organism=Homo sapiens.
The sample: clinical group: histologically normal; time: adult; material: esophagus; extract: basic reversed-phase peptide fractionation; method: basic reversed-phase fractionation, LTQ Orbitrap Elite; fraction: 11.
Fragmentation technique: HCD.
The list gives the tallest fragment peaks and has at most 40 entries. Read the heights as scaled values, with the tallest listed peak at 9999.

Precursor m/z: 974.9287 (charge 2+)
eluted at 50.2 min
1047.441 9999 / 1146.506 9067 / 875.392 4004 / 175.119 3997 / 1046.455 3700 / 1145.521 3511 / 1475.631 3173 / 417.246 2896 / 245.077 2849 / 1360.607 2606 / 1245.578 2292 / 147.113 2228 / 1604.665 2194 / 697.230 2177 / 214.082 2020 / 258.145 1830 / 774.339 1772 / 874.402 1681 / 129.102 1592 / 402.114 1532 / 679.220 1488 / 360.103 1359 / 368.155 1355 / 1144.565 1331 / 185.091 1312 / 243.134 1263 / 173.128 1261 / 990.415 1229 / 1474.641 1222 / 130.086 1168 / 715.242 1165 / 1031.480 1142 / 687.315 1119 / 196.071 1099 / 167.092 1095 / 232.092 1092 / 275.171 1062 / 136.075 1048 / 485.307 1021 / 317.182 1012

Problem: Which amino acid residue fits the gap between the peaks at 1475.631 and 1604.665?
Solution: Between the peaks lies a gap of 129.034, matching glutamate (E), for which the residue mass is 129.043.

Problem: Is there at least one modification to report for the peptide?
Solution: Yes, it bears deamidation on Q17.

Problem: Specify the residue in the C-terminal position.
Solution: R = arginine.

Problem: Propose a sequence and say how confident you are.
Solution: GSSLEDDVVGDTSGYYQ(+0.98)R
Confidence: 99%

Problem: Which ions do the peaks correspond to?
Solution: 136.075 (imm. Y); 175.119 (y1); 214.082 (b3-18); 232.092 (b3); 243.134 (LE internal); 245.077 (ED internal); 360.103 (EDD internal); 687.315 (y5); 774.339 (y6); 875.392 (y7); 990.415 (y8); 1047.441 (y9); 1146.506 (y10); 1245.578 (y11); 1360.607 (y12); 1475.631 (y13); 1604.665 (y14)